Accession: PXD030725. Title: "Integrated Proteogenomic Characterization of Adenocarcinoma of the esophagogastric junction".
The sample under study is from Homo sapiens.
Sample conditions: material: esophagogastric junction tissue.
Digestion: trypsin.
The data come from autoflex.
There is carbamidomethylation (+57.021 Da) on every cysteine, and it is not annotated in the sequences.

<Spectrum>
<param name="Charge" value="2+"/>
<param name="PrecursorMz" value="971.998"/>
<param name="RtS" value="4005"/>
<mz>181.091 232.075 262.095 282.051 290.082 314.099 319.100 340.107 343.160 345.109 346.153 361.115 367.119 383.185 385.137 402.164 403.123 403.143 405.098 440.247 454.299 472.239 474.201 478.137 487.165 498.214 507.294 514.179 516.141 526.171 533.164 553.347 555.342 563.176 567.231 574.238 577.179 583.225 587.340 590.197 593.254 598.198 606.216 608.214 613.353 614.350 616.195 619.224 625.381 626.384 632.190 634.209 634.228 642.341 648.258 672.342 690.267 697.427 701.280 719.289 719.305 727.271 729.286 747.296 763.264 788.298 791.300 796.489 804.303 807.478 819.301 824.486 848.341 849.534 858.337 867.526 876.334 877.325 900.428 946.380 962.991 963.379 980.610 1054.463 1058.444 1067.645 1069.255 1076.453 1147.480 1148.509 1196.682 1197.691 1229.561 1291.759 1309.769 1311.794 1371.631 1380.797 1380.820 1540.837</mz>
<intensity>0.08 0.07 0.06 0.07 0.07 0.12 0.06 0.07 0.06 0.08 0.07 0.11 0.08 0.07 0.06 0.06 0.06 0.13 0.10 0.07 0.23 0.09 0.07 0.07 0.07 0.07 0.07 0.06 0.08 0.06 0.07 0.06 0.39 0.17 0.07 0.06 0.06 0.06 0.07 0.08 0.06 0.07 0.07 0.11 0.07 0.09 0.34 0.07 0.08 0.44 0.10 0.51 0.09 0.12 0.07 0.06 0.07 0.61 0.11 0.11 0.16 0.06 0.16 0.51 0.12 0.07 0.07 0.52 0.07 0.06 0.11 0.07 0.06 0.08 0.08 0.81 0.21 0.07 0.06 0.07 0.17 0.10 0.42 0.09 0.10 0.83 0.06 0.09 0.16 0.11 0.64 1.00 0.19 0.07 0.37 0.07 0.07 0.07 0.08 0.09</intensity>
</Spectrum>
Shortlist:
- GTDECAIESIAVAATPIPK, 99%
PTMs: only the fixed ones; Share of listed intensity explained: 59%; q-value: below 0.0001; Neutral mass: 1941.981 Da
Peak labels:
454.299: y4+
555.342: y5+
626.384: y6+
697.427: y7+
796.489: y8+
867.526: y9+
980.610: y10+
1067.645: y11+
1196.682: y12+
1309.769: y13+
1380.820: y14+
1540.837: y15+
403.143: b4+
563.176: b5+
634.209: b6+
747.296: b7+
876.334: b8+
963.379: b9+
1076.453: b10+
1147.480: b11+
1291.759: y13-H2O+
385.137: b4-H2O+
616.195: b6-H2O+
729.286: b7-H2O+
858.337: b8-H2O+
1058.444: b10-H2O+
606.216: a6+
719.305: a7+
848.341: a8+
962.991: parent-H2O++
232.075: int CA
361.115: int ECA
474.201: int ECAI